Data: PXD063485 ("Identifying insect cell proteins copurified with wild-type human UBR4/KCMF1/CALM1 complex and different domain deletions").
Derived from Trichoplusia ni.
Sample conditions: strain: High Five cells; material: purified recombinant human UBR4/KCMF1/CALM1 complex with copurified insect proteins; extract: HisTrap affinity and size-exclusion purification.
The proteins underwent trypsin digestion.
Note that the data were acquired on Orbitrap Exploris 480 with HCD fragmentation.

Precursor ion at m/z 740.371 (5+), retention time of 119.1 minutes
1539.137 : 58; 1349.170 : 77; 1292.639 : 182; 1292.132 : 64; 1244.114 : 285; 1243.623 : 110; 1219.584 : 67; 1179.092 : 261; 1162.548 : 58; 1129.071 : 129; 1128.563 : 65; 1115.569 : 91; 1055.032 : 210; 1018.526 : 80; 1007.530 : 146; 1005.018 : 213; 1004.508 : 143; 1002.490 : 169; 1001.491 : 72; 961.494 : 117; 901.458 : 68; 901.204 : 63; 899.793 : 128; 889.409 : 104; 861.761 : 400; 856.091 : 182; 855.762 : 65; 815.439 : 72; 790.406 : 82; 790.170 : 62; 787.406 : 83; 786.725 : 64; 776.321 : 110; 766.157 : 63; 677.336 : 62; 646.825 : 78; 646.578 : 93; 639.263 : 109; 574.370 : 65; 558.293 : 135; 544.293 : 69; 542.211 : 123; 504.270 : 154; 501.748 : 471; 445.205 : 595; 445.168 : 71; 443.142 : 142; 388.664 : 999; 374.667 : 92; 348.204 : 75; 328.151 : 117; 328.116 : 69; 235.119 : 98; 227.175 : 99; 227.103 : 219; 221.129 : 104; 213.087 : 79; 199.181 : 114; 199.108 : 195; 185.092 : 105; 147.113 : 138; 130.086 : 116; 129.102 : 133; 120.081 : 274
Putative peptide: PDDDVPHLLLPETFTSYMFRSTKPNQNFFIK (secure)
Mods: none
Chemical formula: C171H253N41O49S
Monoisotopic mass: 3696.8287 Da
Share of listed intensity explained: 75%
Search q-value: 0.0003
Organism: Trichoplusia ni
Precursor neutral mass: 3696.819 Da
Termini: one end was not made by the enzyme
Assignments: 120.081 F immonium, 129.102 y1-H2O, 130.086 y1-NH3, 147.113 y1, 185.092 a2, 199.108 int. PE-CO, 199.181 int. LL-CO, 213.087 b2, 227.103 int. PE, 227.175 int. LL, 235.119 int. PH, 328.116 b3, 328.151 int. PET, 348.204 int. PHL, 388.664 b7^2, 443.142 b4, 445.205 b8^2, 501.748 b9^2, 504.270 y8^2, 542.211 b5, 558.293 b10^2, 574.370 int. PHLLL, 639.263 b6, 776.321 b7, 861.761 y21^3, 889.409 b8, 1002.490 b9, 1004.508 y16^2, 1005.018 y16^2 iso1, 1007.530 y8, 1055.032 y17^2, 1115.569 b10, 1128.563 y18^2, 1129.071 y18^2 iso1, 1179.092 y19^2, 1243.623 y20^2, 1292.132 y21^2, 1292.639 y21^2 iso1